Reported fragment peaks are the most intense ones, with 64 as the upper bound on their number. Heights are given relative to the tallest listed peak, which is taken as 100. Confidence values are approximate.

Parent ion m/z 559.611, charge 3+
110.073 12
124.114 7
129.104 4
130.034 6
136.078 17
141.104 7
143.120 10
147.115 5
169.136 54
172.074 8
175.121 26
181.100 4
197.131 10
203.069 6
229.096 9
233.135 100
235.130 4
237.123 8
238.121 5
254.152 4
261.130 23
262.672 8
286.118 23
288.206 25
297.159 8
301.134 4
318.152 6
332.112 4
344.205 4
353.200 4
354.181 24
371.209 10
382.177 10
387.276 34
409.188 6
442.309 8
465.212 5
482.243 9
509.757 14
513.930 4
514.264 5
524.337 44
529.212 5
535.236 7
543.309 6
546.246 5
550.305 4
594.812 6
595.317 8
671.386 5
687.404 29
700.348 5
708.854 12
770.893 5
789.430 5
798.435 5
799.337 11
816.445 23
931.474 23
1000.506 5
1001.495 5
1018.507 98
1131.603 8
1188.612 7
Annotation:
y1+: 175.121
y2+: 288.206
y3+: 387.276
y4+: 524.337
y4++: 262.672
y5+: 687.404
y5++: 344.205
y6+: 816.445
y7+: 931.474
y8+: 1018.507
y8++: 509.757
y9+: 1131.603
y10+: 1188.612
y10++: 594.812
y13++: 708.854
b2+: 261.130
b3+: 318.152
b6+: 546.246
y6-H2O+: 798.435
y13-NH3++: 700.348
b2-CH4SO+: 197.131
b3-CH4SO+: 254.152
b6-CH4SO+: 482.243
b6-NH3+: 529.212
a2+: 233.135
internal GN: 172.074
internal SD: 203.069
internal GGN: 229.096
internal GGNG: 286.118
internal YH: 301.134
internal SDE: 332.112
Imm-H: 110.073
Imm-Y: 136.078
y10++ 13C: 595.317
Best match: M[+15.9949]LGGNGISDEYHVIR [0.99]
Mods: oxidation on M1
Molecular formula: C71H113N21O24S
Matched intensity: 71%
Backbone bonds with an ion: 12 of 14
Protein match: Glutaryl-CoA dehydrogenase, mitochondrial (GCDH, Q92947)
Location: 388-402
Taxon: Homo sapiens
Neutral mass: 1675.811 Da
Order taken from the database: M1-L2, G4-N5

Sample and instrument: Material from Homo sapiens was analysed. Fragmentation technique: HCD.